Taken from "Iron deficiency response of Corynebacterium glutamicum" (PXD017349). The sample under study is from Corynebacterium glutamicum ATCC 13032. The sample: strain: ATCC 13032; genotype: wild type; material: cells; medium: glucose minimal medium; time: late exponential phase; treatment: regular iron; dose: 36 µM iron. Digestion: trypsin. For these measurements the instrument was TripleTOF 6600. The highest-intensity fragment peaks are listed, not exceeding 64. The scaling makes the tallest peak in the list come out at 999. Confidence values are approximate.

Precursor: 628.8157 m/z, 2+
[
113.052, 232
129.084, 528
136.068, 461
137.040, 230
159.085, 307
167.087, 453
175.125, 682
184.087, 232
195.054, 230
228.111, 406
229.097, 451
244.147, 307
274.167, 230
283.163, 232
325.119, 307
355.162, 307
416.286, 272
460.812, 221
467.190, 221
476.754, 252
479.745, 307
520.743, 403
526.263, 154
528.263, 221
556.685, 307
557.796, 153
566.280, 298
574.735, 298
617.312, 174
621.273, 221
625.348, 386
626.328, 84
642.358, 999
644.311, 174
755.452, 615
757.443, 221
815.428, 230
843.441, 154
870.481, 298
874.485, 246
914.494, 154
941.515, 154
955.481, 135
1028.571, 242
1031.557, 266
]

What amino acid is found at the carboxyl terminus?
Arginine, written R.

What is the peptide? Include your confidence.
NNSADLPEQLR
P(correct): 99%

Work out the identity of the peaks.
y1 (175.125); b2 (229.097); y5-NH3 (625.348); y5 (642.358); y6 (755.452); y7 (870.481); y8 (941.515)

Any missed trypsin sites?
There are none.